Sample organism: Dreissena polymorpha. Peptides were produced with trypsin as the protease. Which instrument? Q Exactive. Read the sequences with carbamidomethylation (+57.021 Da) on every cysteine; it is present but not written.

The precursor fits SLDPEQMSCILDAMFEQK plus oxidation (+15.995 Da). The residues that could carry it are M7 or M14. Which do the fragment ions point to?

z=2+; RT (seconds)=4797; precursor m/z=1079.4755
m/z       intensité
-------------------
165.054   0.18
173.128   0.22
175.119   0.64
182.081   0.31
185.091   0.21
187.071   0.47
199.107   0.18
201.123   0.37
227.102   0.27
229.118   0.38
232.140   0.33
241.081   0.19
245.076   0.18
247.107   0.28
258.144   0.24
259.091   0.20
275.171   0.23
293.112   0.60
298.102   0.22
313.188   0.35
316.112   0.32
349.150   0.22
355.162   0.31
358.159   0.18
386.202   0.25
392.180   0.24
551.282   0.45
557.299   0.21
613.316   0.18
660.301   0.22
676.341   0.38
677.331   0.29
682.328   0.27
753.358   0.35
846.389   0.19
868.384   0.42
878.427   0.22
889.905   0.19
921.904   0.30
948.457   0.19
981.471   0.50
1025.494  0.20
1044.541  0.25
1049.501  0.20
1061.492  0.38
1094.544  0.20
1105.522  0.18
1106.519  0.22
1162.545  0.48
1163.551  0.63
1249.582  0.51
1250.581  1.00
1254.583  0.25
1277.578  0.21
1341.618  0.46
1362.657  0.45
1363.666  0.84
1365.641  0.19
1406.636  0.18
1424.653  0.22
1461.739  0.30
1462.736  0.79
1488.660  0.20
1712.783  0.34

The residue carrying it is M7: SLDPEQM[+15.9949]SCILDAMFEQK. Agreement with y7 at 868.384, y8 at 981.471 and y11 at 1341.618 is found for M7 but not for M14.

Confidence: 99%
Labelled peaks:
mz,ion
173.128,a2
201.123,b2
258.144,y2-NH3
275.171,y2
355.162,int. PEQ
386.202,y3-H2O
551.282,y4
682.328,y5
753.358,y6
868.384,y7
889.905,y15-CH4SO(2+)
921.904,y15(2+)
981.471,y8
1094.544,y9
1254.583,y10
1341.618,y11
1424.653,y12-CH4SO
1488.660,y12